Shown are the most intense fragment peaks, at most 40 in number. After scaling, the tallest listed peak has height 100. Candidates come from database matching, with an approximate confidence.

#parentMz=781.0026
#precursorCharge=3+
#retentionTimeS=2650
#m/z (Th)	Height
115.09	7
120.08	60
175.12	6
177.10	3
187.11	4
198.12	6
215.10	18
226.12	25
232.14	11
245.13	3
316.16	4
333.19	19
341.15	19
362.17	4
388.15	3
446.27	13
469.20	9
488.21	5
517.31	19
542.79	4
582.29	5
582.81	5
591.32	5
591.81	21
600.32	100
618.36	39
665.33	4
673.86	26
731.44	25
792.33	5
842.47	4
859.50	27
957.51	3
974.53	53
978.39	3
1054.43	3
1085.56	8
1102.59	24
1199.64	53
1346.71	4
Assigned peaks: 175.12: y1, 792.33: y7, 978.39: y9, 388.15: y7-NH3 2+, 120.08: imm(F)
Match: ELPYDPVDTEGFGEGGDMQER (60%)
Observed mass: 2339.986 Da
Probable co-eluting peptide: VDFPQDQLTALTGR [z=2] - 215.10: b2, 232.14: y2, 333.19: y3, 362.17: b3, 446.27: y4, 517.31: y5, 618.36: y6, 731.44: y7, 859.50: y8, 974.53: y9, 1102.59: y10, 1199.64: y11, 1346.71: y12

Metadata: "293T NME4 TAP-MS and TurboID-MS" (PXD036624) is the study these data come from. Derived from Homo sapiens. The sample: strain: HEK293T; material: cells; treatment: bait: NME4. The peptides result from digestion with trypsin. MS2 spectra: HCD, acquired on Q Exactive HF.